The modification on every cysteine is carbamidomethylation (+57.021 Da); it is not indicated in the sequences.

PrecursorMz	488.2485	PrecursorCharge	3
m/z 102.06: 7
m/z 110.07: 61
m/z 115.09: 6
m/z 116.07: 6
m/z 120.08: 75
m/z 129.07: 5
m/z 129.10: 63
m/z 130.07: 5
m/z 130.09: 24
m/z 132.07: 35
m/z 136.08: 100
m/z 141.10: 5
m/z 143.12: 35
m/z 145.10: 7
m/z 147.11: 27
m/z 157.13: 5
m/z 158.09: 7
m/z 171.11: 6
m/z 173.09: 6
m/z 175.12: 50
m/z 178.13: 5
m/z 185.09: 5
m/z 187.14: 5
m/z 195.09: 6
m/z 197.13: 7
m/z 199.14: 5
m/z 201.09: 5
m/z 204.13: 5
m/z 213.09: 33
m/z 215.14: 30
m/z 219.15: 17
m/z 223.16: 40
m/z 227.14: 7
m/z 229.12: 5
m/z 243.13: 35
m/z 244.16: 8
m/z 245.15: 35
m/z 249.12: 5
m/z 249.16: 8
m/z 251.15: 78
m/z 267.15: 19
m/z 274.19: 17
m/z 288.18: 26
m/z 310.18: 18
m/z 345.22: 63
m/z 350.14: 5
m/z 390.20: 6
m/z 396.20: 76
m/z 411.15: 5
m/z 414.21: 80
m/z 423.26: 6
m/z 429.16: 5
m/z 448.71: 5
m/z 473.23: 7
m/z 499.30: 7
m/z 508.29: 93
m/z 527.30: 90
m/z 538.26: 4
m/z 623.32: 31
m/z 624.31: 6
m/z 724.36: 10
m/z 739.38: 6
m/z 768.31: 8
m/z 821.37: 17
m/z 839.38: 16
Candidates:
1) HLYLPDTDYAVR [99%]
Formula: C67H99N17O20 | Share of listed intensity explained: 60% | Order not fixed by the main ion series: H1-L2, T7-D8
Peak assignments: 110.07 [imm(H)], 136.08 [imm(Y)], 143.12 [int AV-CO], 158.09 [y1-NH3], 171.11 [int AV], 175.12 [y1], 185.09 [int PD-CO], 213.09 [int PD], 223.16 [a2], 251.15 [b2], 274.19 [y2], 345.22 [y3], 396.20 [b3-H2O], 414.21 [b3], 429.16 [int PDTD], 499.30 [a4], 508.29 [y4], 527.30 [b4], 724.36 [y6], 739.38 [b6], 821.37 [y7-H2O], 839.38 [y7]

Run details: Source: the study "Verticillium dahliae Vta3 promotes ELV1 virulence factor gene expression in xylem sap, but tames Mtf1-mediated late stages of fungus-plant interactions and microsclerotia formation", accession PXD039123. Species sampled: Verticillium dahliae JR2. Conditions of this sample: strain: JR2; material: mycelium; medium: potato dextrose medium; time: 5 days growth; extract: GFP-Trap pull-down eluate. Protein digestion was performed with trypsin. Acquisition was done on Q Exactive HF. The software merged each recognised isotope cluster into one peak at charge 1.